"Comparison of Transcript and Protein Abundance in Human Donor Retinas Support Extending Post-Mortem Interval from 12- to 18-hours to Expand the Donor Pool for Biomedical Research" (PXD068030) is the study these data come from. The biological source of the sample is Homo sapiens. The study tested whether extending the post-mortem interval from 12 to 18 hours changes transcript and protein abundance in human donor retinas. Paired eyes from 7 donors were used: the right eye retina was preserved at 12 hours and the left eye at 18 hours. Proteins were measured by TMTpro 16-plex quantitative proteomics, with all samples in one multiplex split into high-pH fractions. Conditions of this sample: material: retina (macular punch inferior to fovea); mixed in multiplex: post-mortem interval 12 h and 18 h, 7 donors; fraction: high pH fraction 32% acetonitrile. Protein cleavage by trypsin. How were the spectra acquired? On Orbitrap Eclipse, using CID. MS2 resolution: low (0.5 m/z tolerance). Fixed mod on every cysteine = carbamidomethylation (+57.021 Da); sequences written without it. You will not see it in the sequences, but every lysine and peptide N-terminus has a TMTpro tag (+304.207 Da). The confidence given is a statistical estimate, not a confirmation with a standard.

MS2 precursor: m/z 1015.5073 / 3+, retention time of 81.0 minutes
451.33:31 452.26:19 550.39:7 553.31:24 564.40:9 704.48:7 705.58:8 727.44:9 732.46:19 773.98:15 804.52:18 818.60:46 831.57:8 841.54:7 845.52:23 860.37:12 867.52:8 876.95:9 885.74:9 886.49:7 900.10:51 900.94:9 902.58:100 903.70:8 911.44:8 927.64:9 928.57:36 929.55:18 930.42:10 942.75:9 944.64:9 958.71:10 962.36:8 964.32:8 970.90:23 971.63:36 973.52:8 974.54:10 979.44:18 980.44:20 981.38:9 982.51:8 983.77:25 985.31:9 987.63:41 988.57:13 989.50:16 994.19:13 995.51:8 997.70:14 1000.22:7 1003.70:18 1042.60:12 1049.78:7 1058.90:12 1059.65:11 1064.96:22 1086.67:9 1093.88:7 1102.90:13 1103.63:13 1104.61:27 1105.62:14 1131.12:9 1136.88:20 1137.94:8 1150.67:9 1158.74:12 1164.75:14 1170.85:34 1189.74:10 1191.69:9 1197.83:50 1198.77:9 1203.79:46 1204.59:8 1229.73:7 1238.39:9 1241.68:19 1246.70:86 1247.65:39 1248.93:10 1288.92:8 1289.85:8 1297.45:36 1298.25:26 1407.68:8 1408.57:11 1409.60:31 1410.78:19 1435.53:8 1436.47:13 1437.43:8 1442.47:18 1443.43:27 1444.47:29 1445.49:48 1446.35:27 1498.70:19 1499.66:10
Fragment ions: y1 451.33 | y2 564.40 | y3 727.44 | y4 841.54 | y5 928.57 | y6 1042.60 | y7 1189.74 | y8 1246.70 | y9 1409.60 | y9^2+ 705.58 | y10^2+ 773.98 | y12^2+ 927.64 | y13^2+ 970.90 | y17^2+ 1197.83 | y18^3+ 831.57 | b2 553.31 | b6 989.50 | b7 1104.61 | b8 1191.69 | b10 1498.70 | b11^2+ 818.60 | b12^2+ 900.10 | y5-17 911.44 | y8-17 1229.73 | b17-18^2+ 1150.67 | y19^2+ or b19^2+ 1297.45 | y5 isotope 929.55 | b7 isotope 1105.62 | y8 isotope 1247.65 | y9 isotope 1410.78 | b10 isotope 1499.66
Potential peptides: {"FTPPLEDSCFHYGFNSNYLK": 0.99}
Mods: only the fixed ones | Theoretical neutral mass: 3043.5035 Da | Error: -1.1 ppm | Matched intensity: 39% | Bond coverage: 15 of 19 | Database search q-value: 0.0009 | Protein: Epoxide hydrolase 1 (EPHX1, P07099) | Protein positions: 72-91 | Protein's organism: Homo sapiens